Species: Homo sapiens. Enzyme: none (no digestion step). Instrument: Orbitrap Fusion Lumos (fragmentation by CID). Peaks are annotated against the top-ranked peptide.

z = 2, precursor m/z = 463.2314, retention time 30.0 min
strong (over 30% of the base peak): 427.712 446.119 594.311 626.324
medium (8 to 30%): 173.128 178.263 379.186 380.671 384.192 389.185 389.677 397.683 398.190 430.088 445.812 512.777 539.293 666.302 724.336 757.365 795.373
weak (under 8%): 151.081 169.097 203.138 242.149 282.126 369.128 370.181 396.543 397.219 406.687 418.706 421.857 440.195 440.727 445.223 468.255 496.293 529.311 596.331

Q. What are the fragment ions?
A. y3 = 397.219 | y4 = 468.255 | y5 = 539.293 | y6 = 626.324 | y7 = 757.365 | y7++ = 379.186 | y8++ = 427.712 | b2 = 169.097 | b7 = 666.302 | b8++ = 397.683 | y2-H2O = 242.149 | y7-H2O++ = 370.181 | y8-H2O++ = 418.706 | b3-H2O = 282.126 | b5-H2O = 440.195

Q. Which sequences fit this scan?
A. APMSAAHQL
Confidence: 0.99
Lower-ranked matches: none found